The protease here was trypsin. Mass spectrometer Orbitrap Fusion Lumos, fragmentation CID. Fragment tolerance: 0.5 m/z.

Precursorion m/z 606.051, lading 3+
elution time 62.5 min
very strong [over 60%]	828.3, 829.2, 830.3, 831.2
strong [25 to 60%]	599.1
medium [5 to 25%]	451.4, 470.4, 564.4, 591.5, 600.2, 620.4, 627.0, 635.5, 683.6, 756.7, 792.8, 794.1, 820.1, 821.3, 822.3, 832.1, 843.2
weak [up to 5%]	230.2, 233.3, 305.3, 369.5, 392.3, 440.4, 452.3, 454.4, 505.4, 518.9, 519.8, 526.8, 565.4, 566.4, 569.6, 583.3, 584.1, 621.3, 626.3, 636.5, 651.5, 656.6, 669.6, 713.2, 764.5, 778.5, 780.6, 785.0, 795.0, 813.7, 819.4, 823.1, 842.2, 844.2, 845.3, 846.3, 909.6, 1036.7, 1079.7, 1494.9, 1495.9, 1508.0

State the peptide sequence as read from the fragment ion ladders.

The precursor, m/z 606.051 with charge state 3+, has neutral mass 1815.131 Da.

y fragments, read from the C-terminus, starting with one water and one proton (19.018):
y1 451.4: +432.4 = K(+304.21)
y2 564.4: +113.0 = L/I
y3 635.5: +71.1 = A
y4 764.5: +129.0 = E
From the final y ion to the full peptide (MH+): 1051.6 = an unassigned stretch

Starting from a proton (1.007), the b series reads from the N-terminus:
b1 392.3: +391.3 = S with the terminal +304.21
b2 505.4: +113.1 = L/I
b3 620.4: +115.0 = D

b 620.4 plus y 764.5 differs from the neutral mass plus two protons by 432.2 = K(+304.21)

The matched peptide reads (+304.21)-SLDK(+304.21)EAIK(+304.21) and has a calculated mass of 1815.129 Da. The masses do not tell L from I, so that choice is not read from the ladders.

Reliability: near certain
Fragment ions: y5++ 599.1 | b7++ 683.6 | b3+ 620.4 | y1+ 451.4 | b5++ 591.5 | b6++ 627.0 | y2+ 564.4 | y3+ 635.5 | y7++ 713.2 | b3+ isotope 621.3 | b4++ 526.8 | y1+ isotope 452.3 | y4+ 764.5 | y6++ 656.6 | b2+ 505.4 | b1+ 392.3 | y3+ isotope 636.5 | y2+ isotope 565.4